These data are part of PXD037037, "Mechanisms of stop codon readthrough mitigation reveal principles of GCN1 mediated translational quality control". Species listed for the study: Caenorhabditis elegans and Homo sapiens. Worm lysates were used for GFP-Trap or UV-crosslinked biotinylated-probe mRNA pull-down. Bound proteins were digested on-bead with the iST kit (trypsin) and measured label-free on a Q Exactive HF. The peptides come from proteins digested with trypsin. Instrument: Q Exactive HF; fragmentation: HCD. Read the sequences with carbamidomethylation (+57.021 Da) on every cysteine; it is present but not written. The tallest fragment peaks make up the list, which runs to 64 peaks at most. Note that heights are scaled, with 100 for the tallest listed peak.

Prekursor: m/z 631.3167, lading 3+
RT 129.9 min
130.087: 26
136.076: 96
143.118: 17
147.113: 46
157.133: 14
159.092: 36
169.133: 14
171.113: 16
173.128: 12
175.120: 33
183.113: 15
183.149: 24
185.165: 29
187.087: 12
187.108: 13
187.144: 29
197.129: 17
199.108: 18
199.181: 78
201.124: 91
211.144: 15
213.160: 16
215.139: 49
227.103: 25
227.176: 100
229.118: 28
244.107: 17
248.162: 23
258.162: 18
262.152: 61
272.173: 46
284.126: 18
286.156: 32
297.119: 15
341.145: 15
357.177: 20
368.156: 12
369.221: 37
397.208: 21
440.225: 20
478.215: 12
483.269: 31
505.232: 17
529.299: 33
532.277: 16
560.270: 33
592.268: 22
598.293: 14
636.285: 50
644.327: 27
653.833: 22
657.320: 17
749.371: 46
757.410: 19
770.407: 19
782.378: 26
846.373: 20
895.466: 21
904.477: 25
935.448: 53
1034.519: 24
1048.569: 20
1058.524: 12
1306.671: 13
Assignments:
y1 +R: 175.120
y2 +P: 272.173
y3 +P: 369.221
y4 +N: 483.269
y5 +D: 598.293
y7 +TM(ox): 846.373
b2 +PE: 227.103
b3 +G: 284.126
b4 +L: 397.208
b5 +Y: 560.270
b6 +P: 657.320
b7 +I: 770.407
y7-CH4SO: 782.378
y8-CH4SO: 895.466
y9-CH4SO: 1058.524
a2: 199.108
a5: 532.277
imm Y: 136.076
Suggested sequence: PEGLYPIYITM(ox)DNPPR
Match confidence: 99%
Mods: oxidation on M11 | Mass error: +5.1 ppm | Share of listed intensity explained: 28% | From protein: alpha-1,2-Mannosidase (mans-1, P90787) | Precursor neutral mass: 1890.928 Da